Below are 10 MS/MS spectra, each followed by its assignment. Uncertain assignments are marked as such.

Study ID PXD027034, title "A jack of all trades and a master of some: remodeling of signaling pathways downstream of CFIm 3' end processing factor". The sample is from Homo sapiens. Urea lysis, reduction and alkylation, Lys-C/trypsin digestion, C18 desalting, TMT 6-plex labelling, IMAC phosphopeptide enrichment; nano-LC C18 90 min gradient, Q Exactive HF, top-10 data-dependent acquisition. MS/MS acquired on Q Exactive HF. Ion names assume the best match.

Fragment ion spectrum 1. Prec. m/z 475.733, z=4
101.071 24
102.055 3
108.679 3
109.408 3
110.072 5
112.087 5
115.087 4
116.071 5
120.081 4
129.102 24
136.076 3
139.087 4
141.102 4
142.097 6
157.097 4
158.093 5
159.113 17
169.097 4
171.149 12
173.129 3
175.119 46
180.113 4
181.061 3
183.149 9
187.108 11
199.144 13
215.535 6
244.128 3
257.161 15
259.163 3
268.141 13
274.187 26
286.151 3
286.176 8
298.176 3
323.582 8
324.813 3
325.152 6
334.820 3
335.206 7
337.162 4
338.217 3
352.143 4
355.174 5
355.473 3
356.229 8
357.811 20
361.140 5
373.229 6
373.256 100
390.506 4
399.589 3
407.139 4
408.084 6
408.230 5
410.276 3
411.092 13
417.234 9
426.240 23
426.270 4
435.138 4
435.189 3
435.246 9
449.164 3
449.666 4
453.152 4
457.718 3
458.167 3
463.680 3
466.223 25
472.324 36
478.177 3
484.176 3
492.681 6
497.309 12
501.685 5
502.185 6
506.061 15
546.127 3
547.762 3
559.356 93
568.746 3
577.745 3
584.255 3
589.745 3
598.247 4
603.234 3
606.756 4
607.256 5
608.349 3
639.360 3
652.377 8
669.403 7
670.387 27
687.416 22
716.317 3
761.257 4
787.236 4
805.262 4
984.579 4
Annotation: no assignments
Candidates: no confident match

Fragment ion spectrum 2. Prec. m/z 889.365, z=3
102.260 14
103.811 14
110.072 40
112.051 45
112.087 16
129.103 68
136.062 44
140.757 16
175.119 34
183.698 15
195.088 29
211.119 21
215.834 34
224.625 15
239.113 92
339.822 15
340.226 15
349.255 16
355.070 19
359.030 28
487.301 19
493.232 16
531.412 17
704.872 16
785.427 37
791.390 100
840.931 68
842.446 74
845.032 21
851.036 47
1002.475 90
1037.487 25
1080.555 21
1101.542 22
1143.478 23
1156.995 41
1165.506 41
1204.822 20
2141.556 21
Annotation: no assignments
Candidates: unassigned

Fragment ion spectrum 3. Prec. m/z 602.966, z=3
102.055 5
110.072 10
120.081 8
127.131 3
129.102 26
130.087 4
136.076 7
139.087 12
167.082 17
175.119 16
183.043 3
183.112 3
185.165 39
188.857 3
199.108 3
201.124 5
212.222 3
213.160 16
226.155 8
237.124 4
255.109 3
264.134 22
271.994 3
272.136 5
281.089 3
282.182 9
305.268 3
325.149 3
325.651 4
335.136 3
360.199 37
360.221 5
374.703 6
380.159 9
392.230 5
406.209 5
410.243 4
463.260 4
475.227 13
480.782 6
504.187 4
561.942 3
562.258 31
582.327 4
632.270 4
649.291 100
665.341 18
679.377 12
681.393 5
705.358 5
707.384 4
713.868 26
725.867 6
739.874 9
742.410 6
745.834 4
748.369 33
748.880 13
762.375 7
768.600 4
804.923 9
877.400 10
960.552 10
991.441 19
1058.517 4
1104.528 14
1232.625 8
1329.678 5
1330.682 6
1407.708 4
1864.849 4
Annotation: no assignments
Candidates: no peptide assigned

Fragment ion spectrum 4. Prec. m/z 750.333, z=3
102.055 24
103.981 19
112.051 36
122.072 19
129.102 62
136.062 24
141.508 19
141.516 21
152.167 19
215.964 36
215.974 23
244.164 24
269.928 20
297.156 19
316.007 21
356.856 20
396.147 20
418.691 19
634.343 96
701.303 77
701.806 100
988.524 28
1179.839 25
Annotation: no assignments
Candidates: unknown

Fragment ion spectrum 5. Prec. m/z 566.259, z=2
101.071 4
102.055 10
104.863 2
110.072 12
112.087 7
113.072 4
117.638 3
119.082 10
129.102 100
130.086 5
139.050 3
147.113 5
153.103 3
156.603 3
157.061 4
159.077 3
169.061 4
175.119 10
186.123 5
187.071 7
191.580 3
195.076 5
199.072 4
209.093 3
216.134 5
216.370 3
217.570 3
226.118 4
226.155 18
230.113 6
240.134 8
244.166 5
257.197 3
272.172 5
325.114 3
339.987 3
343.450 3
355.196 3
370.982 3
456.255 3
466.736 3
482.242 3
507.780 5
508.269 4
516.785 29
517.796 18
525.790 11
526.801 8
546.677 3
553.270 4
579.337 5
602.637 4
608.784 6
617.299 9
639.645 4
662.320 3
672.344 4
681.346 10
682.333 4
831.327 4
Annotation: no assignments
Candidates: no reliable match

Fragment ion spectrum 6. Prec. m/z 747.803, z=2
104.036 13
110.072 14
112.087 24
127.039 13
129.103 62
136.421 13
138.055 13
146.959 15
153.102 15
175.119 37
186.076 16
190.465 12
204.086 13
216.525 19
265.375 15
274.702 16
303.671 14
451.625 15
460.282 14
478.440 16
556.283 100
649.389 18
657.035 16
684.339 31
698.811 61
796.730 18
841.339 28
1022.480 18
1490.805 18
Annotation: no assignments
Candidates: unidentified

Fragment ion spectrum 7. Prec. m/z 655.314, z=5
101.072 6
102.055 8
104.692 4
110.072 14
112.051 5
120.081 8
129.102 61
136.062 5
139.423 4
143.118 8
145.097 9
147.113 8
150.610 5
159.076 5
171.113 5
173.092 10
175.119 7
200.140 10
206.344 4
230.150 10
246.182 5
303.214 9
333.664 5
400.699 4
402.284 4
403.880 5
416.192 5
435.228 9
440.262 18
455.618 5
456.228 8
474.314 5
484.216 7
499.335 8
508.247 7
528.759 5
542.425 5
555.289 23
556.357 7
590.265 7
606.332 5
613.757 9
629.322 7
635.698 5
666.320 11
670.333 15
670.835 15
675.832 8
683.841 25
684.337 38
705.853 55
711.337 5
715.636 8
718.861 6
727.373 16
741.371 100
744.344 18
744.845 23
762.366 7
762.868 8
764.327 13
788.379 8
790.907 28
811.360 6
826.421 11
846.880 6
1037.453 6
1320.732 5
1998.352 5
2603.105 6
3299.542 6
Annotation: no assignments
Candidates: no reliable match

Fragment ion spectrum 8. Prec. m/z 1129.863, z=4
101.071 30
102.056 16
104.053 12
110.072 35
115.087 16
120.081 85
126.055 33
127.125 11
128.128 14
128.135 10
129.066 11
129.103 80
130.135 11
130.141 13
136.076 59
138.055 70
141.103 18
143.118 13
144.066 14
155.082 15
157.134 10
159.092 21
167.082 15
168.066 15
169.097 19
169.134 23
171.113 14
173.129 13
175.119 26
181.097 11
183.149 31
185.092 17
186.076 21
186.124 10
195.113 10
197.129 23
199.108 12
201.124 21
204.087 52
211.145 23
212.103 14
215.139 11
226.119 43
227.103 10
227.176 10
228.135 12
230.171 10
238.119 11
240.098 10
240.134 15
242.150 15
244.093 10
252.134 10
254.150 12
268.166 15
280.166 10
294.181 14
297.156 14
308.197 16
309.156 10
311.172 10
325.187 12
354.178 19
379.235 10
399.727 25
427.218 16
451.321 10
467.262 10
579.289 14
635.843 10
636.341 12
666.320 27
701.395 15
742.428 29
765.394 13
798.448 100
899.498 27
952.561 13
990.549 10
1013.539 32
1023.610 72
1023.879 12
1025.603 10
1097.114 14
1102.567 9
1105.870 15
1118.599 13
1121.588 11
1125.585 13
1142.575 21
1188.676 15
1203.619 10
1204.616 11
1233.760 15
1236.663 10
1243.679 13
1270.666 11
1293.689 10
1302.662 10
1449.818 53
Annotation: no assignments
Candidates: none found

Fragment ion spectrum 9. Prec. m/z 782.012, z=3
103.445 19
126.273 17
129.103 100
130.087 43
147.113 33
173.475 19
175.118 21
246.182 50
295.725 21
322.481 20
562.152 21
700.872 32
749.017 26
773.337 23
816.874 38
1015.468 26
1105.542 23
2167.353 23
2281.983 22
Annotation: no assignments
Candidates: not identified

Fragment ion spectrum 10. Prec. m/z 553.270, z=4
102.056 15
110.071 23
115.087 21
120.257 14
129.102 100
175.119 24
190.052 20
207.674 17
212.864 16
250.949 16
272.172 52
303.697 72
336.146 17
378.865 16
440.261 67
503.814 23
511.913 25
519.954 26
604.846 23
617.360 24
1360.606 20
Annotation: no assignments
Candidates: unknown